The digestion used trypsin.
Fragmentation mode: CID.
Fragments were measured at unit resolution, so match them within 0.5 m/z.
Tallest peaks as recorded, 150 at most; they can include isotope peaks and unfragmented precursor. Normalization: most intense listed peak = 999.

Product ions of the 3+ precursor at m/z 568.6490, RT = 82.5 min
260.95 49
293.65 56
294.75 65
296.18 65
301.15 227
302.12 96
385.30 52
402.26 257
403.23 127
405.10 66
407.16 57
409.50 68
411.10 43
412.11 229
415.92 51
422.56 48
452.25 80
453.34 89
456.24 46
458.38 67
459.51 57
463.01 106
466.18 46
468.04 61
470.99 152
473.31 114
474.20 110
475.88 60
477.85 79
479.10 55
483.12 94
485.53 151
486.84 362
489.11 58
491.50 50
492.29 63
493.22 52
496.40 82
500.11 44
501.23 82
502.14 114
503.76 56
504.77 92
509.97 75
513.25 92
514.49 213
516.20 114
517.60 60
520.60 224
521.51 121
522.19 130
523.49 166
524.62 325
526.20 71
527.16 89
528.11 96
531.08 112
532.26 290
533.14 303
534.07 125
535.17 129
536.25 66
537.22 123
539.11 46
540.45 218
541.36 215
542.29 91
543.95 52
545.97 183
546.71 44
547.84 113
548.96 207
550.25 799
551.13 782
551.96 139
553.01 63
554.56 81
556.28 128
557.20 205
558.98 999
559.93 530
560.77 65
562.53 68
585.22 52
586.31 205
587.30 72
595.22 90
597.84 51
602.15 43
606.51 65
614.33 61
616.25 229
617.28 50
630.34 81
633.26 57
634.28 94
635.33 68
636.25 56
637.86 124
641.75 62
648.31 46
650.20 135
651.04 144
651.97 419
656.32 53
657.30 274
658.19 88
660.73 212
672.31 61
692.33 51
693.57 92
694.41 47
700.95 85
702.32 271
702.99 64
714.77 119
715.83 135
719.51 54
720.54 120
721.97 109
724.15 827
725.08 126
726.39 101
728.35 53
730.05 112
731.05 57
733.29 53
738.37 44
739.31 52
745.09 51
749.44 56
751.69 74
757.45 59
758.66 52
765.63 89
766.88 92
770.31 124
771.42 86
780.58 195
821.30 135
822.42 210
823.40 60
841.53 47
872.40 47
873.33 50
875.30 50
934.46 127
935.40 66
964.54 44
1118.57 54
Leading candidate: GSIFSNIGSALALATGPK
P(correct): 99%
PTMs: none; Molecular formula: C76H126N20O24; Mass error: -0.1 ppm; Neutral mass: 1702.925 Da
Ion assignments: y15++ = 724.15; y12++ = 550.25; b14++ = 651.97; b11++ = 524.62; y7 = 657.30; b15++ or b7-NH3 = 702.32; y4 = 402.26; b13++ = 616.25; y3 = 301.15; y6 = 586.31; y16++ = 780.58; b10 = 934.46; y8 = 770.31; y5 = 473.31; y7 iso1 = 658.19; y6 iso1 = 587.30; b10 iso1 = 935.40; b4 = 405.10; b5 = 492.29; b12 = 1118.57; y9 = 841.53